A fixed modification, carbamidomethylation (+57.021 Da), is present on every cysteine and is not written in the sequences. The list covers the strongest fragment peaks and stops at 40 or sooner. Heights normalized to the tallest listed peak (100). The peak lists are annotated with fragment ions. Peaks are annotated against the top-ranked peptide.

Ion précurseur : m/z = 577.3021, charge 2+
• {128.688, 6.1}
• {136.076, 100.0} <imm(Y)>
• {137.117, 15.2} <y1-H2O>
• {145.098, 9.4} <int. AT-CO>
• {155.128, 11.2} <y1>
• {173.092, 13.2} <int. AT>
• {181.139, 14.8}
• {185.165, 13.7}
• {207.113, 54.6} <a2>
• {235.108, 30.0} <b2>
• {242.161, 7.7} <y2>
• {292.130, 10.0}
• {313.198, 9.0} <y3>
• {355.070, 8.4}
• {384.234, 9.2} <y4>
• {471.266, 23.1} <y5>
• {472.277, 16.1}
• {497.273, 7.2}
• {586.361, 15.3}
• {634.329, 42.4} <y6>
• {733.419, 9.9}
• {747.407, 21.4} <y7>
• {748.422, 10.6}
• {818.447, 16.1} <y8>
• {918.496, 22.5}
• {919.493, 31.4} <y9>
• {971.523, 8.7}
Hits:
* YATALYSAASK(+8) | 0.99
Modified residues: a heavy SILAC label on K11
Formula: C46[13C]6H80N10[15N]2O17
Precursor mass error: -0.9 ppm
Backbone bonds with an ion: 9 of 10
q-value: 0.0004
Protein's organism: Homo sapiens
Residues the ladder does not order: Y1-A2

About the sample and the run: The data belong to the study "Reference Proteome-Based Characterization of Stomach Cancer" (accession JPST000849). The biological source of the sample is Homo sapiens. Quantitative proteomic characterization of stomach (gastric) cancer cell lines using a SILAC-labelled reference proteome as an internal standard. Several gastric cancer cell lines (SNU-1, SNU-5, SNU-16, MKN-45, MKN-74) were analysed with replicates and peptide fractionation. Sample conditions: strain: MKN-45; material: cells; health: stomach cancer; fraction: fraction 7. Proteolysis was carried out with trypsin. For these measurements the instrument was Q Exactive and fragmentation was done by HCD.